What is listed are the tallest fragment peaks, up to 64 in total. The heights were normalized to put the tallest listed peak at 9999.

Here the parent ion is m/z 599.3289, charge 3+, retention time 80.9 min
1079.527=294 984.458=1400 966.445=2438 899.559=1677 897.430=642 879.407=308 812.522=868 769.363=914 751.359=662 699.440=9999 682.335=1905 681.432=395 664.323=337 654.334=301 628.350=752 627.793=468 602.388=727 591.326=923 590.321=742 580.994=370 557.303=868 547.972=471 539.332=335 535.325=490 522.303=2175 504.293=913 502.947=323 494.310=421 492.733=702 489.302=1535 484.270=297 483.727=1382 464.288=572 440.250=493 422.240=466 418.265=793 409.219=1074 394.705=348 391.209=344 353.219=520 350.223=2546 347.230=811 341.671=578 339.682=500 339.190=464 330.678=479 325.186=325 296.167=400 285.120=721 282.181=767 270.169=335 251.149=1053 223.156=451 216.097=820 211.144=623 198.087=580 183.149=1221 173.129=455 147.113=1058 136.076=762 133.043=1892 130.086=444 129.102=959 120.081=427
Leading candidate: HLGTLC[Carbamidomethyl]SQSLPLAASLK [high]
Theoretical neutral mass: 1794.9662 Da
Precursor mass error: -0.7 ppm
Share of listed intensity explained: 79%
Residues whose order the peaks leave open: H1-L2, G3-T4, S15-L16
Fragment assignments: 147.113 [y1]; 347.230 [y3]; 418.265 [y4]; 489.302 [y5]; 602.388 [y6]; 699.440 [y7]; 350.223 [y7^2]; 812.522 [y8]; 899.559 [y9]; 251.149 [b2]; 409.219 [b4]; 522.303 [b5]; 682.335 [b6]; 341.671 [b6^2]; 769.363 [b7]; 897.430 [b8]; 984.458 [b9]; 492.733 [b9^2]; 129.102 [y1-18]; 130.086 [y1-17]; 681.432 [y7-18]; 391.209 [b4-18]; 504.293 [b5-18]; 664.323 [b6-18]; 751.359 [b7-18]; 879.407 [b8-18]; 966.445 [b9-18]; 483.727 [b9-18^2]; 1079.527 [b10-18]; 223.156 [a2]; 494.310 [a5]; 183.149 [int LP-28]; 198.087 [int SQ-18]; 211.144 [int LP]; 216.097 [int SQ]; 282.181 [int PLA]; 353.219 [int PLAA]; 440.250 [int PLAAS]; 133.043 [immonium C(cam)]

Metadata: The peptides come from proteins digested with trypsin. MS instrument: Orbitrap Exploris 480 | fragmentation: HCD.